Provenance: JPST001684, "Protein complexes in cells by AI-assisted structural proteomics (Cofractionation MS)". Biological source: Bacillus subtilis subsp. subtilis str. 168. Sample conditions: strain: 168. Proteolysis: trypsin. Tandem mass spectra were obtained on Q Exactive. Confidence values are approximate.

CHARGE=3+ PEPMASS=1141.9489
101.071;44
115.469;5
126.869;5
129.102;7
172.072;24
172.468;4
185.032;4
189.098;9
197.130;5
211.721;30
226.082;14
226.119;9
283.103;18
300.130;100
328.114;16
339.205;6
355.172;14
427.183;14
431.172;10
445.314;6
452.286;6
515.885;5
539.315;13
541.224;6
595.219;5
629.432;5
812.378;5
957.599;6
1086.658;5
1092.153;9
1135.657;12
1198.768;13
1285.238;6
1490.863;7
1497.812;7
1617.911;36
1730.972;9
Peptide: GNQMPDDVNALSPQIIIGAQYIQTAGVALGLKK
Probability correct: 45%
Other candidates: GNQMPDDVNALSPQIIIGAQYIQTAGVALGIKK (45%)
Neutral mass: 3422.825 Da
What each peak is, assuming the first: 101.071 [imm. Q], 129.102 [y1-H2O], 172.072 [b2], 226.119 [PQ internal], 283.103 [b3-NH3], 300.130 [b3], 328.114 [PDD internal], 339.205 [PQI internal], 427.183 [PDDV internal], 431.172 [b4], 445.314 [y4], 452.286 [PQII internal], 541.224 [PDDVN internal], 629.432 [y6], 957.599 [y10], 1198.768 [y12], 1617.911 [y16]